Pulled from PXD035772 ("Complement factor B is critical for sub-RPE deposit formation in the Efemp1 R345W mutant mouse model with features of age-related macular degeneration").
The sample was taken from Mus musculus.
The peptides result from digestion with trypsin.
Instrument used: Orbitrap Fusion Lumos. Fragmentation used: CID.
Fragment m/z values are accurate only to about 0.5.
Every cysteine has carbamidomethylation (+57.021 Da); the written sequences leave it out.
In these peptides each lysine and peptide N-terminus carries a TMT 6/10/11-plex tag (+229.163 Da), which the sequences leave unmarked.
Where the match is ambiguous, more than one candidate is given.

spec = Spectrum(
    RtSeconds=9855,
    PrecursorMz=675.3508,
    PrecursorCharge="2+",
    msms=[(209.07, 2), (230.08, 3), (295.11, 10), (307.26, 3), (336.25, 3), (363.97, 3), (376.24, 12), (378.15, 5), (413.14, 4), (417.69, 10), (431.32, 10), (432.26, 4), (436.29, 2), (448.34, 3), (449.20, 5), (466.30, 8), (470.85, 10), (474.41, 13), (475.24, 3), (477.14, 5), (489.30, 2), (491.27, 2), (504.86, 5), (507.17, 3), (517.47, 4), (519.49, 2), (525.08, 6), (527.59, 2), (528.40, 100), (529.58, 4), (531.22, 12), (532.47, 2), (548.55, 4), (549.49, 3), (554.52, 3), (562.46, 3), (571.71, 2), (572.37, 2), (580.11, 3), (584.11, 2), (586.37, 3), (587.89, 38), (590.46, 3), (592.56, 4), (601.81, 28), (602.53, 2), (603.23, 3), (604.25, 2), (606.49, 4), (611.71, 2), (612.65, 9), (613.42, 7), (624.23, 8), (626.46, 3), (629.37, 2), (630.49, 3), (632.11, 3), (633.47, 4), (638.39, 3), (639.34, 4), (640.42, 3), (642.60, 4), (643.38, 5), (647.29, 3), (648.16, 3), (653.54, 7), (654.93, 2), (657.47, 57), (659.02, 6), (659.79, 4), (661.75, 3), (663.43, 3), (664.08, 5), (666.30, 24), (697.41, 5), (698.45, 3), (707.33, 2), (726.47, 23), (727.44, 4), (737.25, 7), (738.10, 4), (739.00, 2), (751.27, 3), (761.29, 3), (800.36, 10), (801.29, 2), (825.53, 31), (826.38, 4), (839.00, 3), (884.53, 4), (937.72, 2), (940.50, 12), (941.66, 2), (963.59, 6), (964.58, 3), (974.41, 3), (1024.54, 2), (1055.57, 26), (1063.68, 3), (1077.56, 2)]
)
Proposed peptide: HVFIVDDFE
Estimated probability: 99%
Molecular formula: C61[13C]4H93N12[15N]O18 | Precursor mass error: +0.3 ppm | Bonds covered: 7 of 8 | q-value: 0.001 | Source protein: Collagen alpha-1(XII) chain (Col12a1, Q60847) | Residues: 2481-2489 | Species: Mus musculus | Precursor neutral mass: 1348.687 Da | Specificity: one end was not made by the enzyme | Order not fixed by the main ion series: H1-V2
Fragment annotation: 528.40 is b7++, 825.53 is b5, 601.81 is b8++, 1055.57 is b7, 666.30 is p-H2O++, 726.47 is b4, 940.50 is b6, 295.11 is y2, 470.85 is b6++, 466.30 is b2, 624.23 is y5, 737.25 is y6, 525.08 is y4, 826.38 is b5 isotope, 727.44 is b4 isotope, 738.10 is y6 isotope, 507.17 is y4-H2O, 448.34 is b2-H2O, 941.66 is b6 isotope